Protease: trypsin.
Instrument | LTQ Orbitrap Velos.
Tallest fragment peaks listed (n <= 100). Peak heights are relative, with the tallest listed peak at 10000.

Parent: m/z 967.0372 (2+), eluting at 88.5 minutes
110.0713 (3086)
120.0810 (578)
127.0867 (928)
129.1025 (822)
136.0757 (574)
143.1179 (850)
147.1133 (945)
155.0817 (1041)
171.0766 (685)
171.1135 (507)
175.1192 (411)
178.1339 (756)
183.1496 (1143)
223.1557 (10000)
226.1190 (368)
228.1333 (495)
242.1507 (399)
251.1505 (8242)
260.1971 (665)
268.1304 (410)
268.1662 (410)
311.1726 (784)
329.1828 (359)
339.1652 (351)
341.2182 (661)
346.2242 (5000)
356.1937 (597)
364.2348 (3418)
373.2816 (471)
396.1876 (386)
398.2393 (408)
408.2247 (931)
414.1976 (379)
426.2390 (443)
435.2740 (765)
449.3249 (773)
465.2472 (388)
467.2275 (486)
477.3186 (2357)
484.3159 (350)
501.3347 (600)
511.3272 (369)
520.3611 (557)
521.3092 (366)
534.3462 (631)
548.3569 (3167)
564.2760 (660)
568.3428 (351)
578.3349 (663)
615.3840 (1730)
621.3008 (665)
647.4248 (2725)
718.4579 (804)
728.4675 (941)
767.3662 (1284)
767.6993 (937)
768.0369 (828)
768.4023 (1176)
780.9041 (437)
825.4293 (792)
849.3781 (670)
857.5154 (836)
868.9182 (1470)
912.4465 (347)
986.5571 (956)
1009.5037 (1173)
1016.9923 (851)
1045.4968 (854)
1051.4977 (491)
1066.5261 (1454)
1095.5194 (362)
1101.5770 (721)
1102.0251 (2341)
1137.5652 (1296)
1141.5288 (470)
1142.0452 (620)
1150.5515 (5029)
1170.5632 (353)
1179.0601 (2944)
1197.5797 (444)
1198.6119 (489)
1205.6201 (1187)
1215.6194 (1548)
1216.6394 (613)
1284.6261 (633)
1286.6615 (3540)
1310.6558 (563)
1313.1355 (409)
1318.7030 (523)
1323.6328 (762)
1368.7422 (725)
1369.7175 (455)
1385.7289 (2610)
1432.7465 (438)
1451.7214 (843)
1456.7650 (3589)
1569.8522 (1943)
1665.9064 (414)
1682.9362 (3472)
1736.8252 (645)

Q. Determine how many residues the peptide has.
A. The peptide has 17 residues.

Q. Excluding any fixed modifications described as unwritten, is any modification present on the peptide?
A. No modifications to list.

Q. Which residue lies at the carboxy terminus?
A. Lysine, written K.

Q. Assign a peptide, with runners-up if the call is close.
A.
- HILLAVANDEELNQLLK	0.99

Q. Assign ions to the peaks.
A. 110.0713 H immonium | 129.1025 y1-H2O | 143.1179 int. AV-CO | 147.1133 y1 | 171.1135 int. AV | 223.1557 a2 | 228.1333 int. LN | 242.1507 int. QL | 251.1505 b2 | 260.1971 y2 | 346.2242 b3-H2O | 356.1937 int. LNQ | 364.2348 b3 | 373.2816 y3 | 449.3249 a4 | 477.3186 b4 | 484.3159 y4-NH3 | 520.3611 a5 | 548.3569 b5 | 615.3840 y5 | 647.4248 b6 | 718.4579 b7 | 728.4675 y6 | 780.9041 b14(2+) | 857.5154 y7 | 986.5571 y8 | 1101.5770 y9 | 1205.6201 b11 | 1215.6194 y10 | 1286.6615 y11 | 1318.7030 b12 | 1385.7289 y12 | 1432.7465 b13 | 1456.7650 y13 | 1569.8522 y14 | 1665.9064 y15-NH3 | 1682.9362 y15

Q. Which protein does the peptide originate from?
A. Core histone macro-H2A.2 (Macroh2a2, Q8CCK0), residues 80 to 96 (not unique: other genes encoding it, 1).

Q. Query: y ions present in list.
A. y1, y2, y3, y5, y6, y7, y8, y9, y10, y11, y12, y13, y14 and y15.

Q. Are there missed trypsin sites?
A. No.

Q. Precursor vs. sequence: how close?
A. The mass error is -4.2 ppm, as the calculated m/z is 967.0413.